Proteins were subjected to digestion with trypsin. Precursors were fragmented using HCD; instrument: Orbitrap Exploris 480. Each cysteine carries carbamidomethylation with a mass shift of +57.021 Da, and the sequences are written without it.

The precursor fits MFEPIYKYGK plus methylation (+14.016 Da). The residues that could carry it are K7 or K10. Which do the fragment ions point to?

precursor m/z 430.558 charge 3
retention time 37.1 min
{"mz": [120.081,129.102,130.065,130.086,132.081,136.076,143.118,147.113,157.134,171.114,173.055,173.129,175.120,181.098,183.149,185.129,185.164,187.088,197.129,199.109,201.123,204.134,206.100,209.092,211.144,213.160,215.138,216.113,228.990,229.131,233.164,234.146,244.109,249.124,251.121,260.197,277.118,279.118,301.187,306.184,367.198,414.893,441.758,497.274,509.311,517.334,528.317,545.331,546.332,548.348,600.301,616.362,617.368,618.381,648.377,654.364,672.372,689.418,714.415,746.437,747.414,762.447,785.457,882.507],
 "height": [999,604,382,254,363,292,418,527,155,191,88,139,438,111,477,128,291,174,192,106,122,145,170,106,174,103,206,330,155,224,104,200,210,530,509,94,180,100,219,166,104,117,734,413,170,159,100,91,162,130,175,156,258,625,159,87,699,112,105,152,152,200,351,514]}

Localization to K7 is in line with y1 at 147.113, y2 at 204.134 and y3 at 367.198; localization to K10 is not. K7 carries the modification: MFEPIYK(+14.02)YGK.

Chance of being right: 90%
Fragment assignments: 120.081 (imm F) | 129.102 (y1-H2O) | 130.086 (y1-NH3) | 136.076 (imm Y) | 147.113 (y1) | 204.134 (y2) | 251.121 (a2) | 279.118 (b2) | 367.198 (y3) | 441.758 (y7^2+) | 497.274 (y8-H2O^2+) | 509.311 (y4) | 672.372 (y5) | 785.457 (y6) | 882.507 (y7)